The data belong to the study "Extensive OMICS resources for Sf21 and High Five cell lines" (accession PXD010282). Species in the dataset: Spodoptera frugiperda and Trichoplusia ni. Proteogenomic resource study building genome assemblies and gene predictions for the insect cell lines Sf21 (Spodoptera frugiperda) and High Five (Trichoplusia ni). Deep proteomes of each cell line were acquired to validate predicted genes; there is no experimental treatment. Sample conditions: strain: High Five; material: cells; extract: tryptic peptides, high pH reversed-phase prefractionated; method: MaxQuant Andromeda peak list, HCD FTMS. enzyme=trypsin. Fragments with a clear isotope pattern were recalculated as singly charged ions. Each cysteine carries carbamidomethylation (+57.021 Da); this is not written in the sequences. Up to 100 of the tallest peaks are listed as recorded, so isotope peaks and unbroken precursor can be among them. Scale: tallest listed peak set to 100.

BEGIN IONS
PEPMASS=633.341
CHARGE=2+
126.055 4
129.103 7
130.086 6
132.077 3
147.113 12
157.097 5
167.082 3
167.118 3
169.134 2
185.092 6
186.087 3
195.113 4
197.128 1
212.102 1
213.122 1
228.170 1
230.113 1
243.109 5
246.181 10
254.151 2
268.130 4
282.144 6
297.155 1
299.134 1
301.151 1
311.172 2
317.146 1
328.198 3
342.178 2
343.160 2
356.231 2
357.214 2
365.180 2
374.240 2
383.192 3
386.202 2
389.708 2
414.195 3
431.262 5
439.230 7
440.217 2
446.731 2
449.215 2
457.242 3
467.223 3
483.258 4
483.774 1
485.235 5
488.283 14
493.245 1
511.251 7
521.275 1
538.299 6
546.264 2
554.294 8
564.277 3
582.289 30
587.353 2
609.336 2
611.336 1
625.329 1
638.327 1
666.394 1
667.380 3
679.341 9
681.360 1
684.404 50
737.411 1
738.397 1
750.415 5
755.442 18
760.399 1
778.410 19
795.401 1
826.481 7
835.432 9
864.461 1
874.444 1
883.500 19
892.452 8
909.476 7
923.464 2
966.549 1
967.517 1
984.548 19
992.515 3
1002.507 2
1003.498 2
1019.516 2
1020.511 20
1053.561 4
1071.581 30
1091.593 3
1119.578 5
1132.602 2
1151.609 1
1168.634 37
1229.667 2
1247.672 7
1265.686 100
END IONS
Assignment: PPSTGAAPVGGQVK
Chance of being right: 90%
PTMs: none | Molecular formula: C55H92N16O18 | Intensity explained: 88% | Bond coverage: 13 of 13 | Residues whose order the peaks leave open: none
Fragment matches: 129.10 y1-H2O, 130.09 y1-NH3, 147.11 y1, 157.10 internal-VG, 167.08 internal-PS-H2O, 167.12 a2, 169.13 internal-PV-CO, 185.09 internal-PS, 186.09 internal-GQ, 195.11 b2, 197.13 internal-PV, 212.10 internal-TGA-H2O, 228.17 y2-H2O, 230.11 internal-TGA, 243.11 internal-GGQ, 246.18 y2, 254.15 a3, 282.14 b3, 297.16 internal-GAAP, 301.15 internal-TGAA, 311.17 internal-PVGG, 317.15 internal-STGA, 342.18 internal-VGGQ, 343.16 internal-PSTG, 356.23 y3-H2O, 357.21 y3-NH3, 365.18 b4-H2O, 374.24 y3, 383.19 b4, 431.26 y4, 439.23 internal-PVGGQ, 440.22 b5, 483.26 a6, 483.77 y11-H2O²⁺, 485.24 internal-PSTGAA, 488.28 y5, 493.25 b6-H2O, 511.25 b6, 538.30 internal-PVGGQV, 554.29 a7, 564.28 b7-H2O, 582.29 b7, 587.35 y6, 667.38 y7-NH3, 679.34 b8, 684.40 y7, 750.42 a9, 755.44 y8, 760.40 b9-H2O, 778.41 b9, 826.48 y9, 835.43 b10, 864.46 a11, 874.44 b11-H2O, 883.50 y10, 892.45 b11, 967.52 y11-NH3, 984.55 y11, 992.52 a12, 1002.51 b12-H2O, 1020.51 b12, 1053.56 y12-H2O, 1071.58 y12, 1119.58 b13, 1151.61 y13-NH3, 1168.63 y13, 1265.69 p